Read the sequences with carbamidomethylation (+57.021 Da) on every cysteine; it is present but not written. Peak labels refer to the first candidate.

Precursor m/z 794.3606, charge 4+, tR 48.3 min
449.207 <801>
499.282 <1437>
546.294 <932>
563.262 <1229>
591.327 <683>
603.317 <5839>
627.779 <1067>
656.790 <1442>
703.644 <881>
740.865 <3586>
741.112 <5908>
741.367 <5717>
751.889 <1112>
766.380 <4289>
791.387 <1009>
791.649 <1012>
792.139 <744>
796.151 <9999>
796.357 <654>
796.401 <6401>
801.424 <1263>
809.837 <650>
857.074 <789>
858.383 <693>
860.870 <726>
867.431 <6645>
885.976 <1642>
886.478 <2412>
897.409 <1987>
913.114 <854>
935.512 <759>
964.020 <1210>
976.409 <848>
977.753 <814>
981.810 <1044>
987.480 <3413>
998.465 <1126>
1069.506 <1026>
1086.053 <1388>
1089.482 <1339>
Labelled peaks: 546.294: y5; 603.317: y6 +G; 766.380: y7 +Y; 867.431: y8 +T; 998.465: y9 +M; 1069.506: y10 +A
Suggested sequence: ILCSESASTFHSHCLNFNAMTYGATQAR
Confidence: 60%

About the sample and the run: Derived from Homo sapiens. Recorded for this sample: material: esophagogastric junction tissue. Enzyme used for proteolysis: trypsin. MS/MS acquired on autoflex.